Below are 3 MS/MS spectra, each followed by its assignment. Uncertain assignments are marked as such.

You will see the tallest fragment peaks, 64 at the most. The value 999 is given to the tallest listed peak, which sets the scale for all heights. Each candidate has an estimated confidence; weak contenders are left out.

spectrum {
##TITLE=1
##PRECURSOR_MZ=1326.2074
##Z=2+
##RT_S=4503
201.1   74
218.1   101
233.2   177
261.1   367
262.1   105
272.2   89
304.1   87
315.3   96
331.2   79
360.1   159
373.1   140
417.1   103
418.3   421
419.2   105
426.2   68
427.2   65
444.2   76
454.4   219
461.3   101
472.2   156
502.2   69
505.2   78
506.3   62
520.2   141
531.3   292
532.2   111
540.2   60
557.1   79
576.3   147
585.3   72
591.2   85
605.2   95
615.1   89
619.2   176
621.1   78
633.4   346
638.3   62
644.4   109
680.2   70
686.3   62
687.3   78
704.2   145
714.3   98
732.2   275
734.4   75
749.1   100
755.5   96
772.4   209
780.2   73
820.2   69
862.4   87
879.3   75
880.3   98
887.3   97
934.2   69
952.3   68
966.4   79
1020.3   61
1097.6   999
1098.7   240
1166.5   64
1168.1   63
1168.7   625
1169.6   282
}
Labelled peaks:
y2 +AK 218.1
y3 +L 331.2
y4 +S 418.3
y5 +I 531.3
y6 +I 644.4
y7 +Q 772.4
y11 1168.7
b2 +FI 261.1
b3 +V 360.1
b4 +T 461.3
b5 +D 576.3
b6 +G 633.4
b7 +V 732.2
b8 +F 879.3
b9 +S 966.4
y2-NH3 201.1
y7-NH3 755.5
b6-H2O 615.1
b7-H2O 714.3
a2 233.2
a6 605.2
y8 or y17++ 887.3
y10 or b10 1097.6
y4 isotope 419.2
y5 isotope 532.2
y11 isotope 1169.6
Assignment: FIVTDGVFSMDGTIAPLDQIISLAK (0.99)

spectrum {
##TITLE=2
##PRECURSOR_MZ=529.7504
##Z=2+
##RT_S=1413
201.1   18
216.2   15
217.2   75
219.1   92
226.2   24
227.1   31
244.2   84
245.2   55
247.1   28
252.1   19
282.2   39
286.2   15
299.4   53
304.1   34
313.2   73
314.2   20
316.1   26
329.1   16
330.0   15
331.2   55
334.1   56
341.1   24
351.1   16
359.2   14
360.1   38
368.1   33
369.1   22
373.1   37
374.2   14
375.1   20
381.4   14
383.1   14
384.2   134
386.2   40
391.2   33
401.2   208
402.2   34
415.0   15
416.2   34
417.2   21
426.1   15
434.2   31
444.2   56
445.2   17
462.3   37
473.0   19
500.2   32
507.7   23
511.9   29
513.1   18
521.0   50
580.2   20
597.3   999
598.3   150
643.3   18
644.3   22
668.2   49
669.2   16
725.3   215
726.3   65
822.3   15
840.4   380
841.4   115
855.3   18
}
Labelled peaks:
y2 +ER 304.1
y3 +P 401.2
y4 +V 500.2
y5 +P 597.3
y6 +A 668.2
y7 +G 725.3
y8 +D 840.4
b2 +SM 219.1
b3 +D 334.1
b4 +G 391.2
y3-NH3 384.2
b3-H2O 316.1
b4-H2O 373.1
b5-H2O 444.2
y3 isotope 402.2
b5-H2O isotope 445.2
y5 isotope 598.3
y6 isotope 669.2
y7 isotope 726.3
y8 isotope 841.4
Assignment: SMDGAPVPER (0.99)

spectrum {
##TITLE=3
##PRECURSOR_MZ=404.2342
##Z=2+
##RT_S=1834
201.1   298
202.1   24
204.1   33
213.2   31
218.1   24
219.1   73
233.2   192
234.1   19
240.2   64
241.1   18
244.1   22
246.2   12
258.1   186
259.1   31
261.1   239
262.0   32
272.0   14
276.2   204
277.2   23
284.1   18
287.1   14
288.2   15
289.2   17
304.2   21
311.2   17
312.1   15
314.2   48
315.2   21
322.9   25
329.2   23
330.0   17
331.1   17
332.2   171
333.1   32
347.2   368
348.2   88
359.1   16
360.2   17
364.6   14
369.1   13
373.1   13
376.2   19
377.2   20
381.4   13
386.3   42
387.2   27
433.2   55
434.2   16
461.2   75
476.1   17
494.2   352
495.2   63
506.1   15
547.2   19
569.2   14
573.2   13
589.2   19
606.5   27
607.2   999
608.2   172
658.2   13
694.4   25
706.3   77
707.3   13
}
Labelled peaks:
y2 +EK 276.2
y3 +A 347.2
y4 +F 494.2
y5 +L 607.2
y5++ 304.2
y6 +V 706.3
b2 +TV 201.1
b3 +L 314.2
b4 +F 461.2
y2-H2O 258.1
y3-H2O 329.2
y4 isotope 495.2
y5 isotope 608.2
y6 isotope 707.3
Assignment: TVLFAEK (0.50) or TVIFAEK (0.50)
I/L variants: identical fragment masses.

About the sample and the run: The origin of the sample is Bacillus subtilis subsp. subtilis NCIB 3610 = ATCC 6051 = DSM 10. Sample conditions: strain: NCIB 3610; material: pellicle biofilm cells; time: 32 h. Digested with trypsin. Method used for fragmentation: HCD. Fragments were measured at unit resolution, so match them within 0.5 m/z.